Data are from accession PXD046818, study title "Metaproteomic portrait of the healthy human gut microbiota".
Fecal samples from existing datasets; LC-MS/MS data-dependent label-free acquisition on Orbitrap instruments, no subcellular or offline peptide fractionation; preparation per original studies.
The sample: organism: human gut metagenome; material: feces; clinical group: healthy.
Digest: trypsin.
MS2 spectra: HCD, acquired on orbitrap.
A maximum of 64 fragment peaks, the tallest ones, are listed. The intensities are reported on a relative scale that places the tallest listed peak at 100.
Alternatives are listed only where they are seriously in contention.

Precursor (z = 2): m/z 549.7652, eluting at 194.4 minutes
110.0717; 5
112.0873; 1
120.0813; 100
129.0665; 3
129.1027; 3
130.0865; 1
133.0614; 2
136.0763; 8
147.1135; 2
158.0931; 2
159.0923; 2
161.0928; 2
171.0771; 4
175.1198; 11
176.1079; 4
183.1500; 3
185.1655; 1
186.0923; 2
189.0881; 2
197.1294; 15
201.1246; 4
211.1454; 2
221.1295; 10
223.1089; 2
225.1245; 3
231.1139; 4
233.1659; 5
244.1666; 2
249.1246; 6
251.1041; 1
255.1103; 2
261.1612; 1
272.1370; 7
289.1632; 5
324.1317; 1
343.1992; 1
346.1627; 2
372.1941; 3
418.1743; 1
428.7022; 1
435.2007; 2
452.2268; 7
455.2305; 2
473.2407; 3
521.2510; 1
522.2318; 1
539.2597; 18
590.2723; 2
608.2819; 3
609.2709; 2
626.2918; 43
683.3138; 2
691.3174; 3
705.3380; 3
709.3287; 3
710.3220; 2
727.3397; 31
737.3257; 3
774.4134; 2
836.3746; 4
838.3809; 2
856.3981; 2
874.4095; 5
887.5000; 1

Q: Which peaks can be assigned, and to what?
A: 175.1198 -> y1, 289.1632 -> y2, 452.2268 -> y3, 539.2597 -> y4, 626.2918 -> y5, 727.3397 -> y6, 874.4095 -> y7, 225.1245 -> b2, 372.1941 -> b3, 473.2407 -> b4, 158.0931 -> y1-NH3, 272.1370 -> y2-NH3, 435.2007 -> y3-NH3, 521.2510 -> y4-H2O, 522.2318 -> y4-NH3, 608.2819 -> y5-H2O, 609.2709 -> y5-NH3, 709.3287 -> y6-H2O, 856.3981 -> y7-H2O, 428.7022 -> y7-H2O²⁺, 455.2305 -> b4-H2O, 197.1294 -> a2, 161.0928 -> internal TS-CO, 171.0771 -> internal TS-H2O, 189.0881 -> internal TS, 221.1295 -> internal FT-CO, 223.1089 -> internal SY-CO, 231.1139 -> internal FT-H2O, 233.1659 -> internal IF-CO, 249.1246 -> internal FT, 251.1041 -> internal SY, 261.1612 -> internal IF, 112.0873 -> R-NH3 immonium, 120.0813 -> F immonium, 136.0763 -> Y immonium

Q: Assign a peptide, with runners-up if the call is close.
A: [Gln->pyro-Glu]-QIFTSSYNR
Confidence: confident, 99%
Also possible: none